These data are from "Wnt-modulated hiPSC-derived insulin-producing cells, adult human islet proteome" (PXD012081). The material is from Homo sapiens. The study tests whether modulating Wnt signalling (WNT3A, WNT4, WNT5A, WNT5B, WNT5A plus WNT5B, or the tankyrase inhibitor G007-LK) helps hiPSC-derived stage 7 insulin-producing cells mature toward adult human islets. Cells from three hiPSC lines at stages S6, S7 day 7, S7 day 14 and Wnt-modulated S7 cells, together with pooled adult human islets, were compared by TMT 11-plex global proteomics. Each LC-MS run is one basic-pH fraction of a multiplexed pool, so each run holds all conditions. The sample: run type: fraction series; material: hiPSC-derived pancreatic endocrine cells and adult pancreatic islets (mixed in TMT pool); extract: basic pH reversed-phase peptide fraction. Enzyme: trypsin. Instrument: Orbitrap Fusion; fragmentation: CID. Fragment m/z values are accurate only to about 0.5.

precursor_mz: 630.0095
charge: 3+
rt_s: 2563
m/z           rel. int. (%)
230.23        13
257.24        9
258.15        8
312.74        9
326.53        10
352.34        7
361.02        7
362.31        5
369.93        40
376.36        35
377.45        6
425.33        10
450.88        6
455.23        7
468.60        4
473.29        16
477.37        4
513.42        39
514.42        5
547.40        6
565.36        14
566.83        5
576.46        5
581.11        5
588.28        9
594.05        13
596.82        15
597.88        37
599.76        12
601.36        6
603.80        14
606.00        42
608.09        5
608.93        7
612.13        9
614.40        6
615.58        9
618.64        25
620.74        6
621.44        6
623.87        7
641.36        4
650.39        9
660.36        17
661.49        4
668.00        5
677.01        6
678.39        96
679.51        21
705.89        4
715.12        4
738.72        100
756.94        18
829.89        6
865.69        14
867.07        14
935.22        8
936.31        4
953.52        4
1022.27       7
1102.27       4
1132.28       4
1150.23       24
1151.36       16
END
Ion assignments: y1 (376.36); y2 (513.42); y2²⁺ (257.24); y3 (641.36); y4 (738.72); y4²⁺ (369.93); y6 (953.52); y6²⁺ (477.37); y8²⁺ (606.00); y10²⁺ (705.89); b3 (565.36); b4 (678.39); y8-H2O²⁺ (596.82); b3-H2O (547.40); b4-H2O (660.36); b8-H2O²⁺ (566.83); b9-H2O²⁺ (615.58); a4 (650.39); y2 iso1 (514.42); b4-H2O iso1 (661.49); b4 iso1 (679.51)
Ranked matches:
#1 (tmt)-FTSIPC(cam)SQPQHK(tmt) [99%]
Monoisotopic mass: 1887.0078 Da
Mass error: -0.6 ppm
Intensity explained: 54%
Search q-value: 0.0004
Protein match: Rho GTPase-activating protein 35 (ARHGAP35, Q9NRY4)
Species: Homo sapiens